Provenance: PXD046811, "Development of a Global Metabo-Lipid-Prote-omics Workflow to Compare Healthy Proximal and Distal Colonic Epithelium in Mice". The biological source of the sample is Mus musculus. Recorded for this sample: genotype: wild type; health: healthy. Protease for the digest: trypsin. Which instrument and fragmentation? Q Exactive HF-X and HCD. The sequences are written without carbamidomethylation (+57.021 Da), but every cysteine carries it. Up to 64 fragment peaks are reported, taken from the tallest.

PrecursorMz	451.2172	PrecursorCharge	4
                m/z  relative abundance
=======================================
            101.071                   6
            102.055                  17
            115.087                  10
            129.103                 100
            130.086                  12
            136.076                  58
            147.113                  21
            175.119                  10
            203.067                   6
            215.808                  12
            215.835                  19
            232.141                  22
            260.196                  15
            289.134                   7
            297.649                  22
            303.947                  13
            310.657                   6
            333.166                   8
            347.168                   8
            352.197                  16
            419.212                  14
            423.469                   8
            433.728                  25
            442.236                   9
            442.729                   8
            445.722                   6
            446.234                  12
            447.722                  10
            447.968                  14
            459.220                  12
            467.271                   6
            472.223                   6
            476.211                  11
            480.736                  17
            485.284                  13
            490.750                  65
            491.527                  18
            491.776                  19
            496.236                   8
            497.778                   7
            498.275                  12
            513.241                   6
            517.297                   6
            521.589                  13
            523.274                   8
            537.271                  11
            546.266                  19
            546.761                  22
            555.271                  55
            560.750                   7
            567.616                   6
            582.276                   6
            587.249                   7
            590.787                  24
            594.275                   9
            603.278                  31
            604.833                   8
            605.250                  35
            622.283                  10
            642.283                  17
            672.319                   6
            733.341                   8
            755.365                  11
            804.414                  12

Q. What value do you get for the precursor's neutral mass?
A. The neutral mass is 1800.840 Da, from (m/z − 1.00728) × 4.

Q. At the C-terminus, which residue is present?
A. Arginine, symbol R.

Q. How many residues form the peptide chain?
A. Peptide length = 15 residues.

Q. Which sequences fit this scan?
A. SDKQYAENYTRPSSR 99%

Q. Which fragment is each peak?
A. y1 = 175.119; y4 = 446.234; y6^2 = 352.197; y7^2 = 433.728; y8^2 = 490.750; y9^2 = 555.271; y10^2 = 590.787; y11^2 = 672.319; b2 = 203.067; b4 = 459.220; b5 = 622.283; b6^2 = 347.168; y9-H2O^2 = 546.266; y9-NH3^2 = 546.761; y10-NH3^2 = 582.276; imm(Q) = 101.071; imm(E) = 102.055; imm(Y) = 136.076